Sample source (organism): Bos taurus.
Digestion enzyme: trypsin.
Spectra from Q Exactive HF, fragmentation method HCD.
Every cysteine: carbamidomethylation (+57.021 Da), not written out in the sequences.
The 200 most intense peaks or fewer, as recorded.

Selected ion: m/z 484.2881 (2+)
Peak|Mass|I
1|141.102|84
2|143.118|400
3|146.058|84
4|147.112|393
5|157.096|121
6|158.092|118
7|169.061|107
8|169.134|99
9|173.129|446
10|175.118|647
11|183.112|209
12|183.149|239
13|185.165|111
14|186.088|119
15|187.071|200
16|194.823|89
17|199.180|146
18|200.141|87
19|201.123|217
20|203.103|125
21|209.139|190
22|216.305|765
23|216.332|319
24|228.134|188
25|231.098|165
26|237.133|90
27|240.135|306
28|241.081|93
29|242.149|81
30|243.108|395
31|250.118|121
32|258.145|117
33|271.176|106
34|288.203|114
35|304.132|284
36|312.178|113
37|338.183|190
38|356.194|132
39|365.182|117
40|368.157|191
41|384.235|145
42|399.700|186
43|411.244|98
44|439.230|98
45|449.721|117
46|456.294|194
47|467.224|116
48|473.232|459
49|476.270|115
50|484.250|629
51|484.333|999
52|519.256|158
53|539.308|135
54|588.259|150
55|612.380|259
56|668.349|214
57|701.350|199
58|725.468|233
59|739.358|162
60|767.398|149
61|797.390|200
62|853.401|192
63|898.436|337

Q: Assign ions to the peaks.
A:
175.118 → y1 +R
288.203 → y2 +L
612.380 → y5 +QPV
725.468 → y6 +L
243.108 → b3 +GGQ
356.194 → b4 +L
158.092 → y1-NH3
271.176 → y2-NH3
338.183 → b4-H2O
467.224 → b5-NH3

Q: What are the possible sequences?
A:
1. GGQLQPVLR (confidence 95%)
Probably co-isolated: EGVIGVTEEQVHR/3 at m/z 484.92, with b2 187.071, y2 312.178, y3 411.244, y4 539.308, y5 668.349, y6 797.390, y7 898.436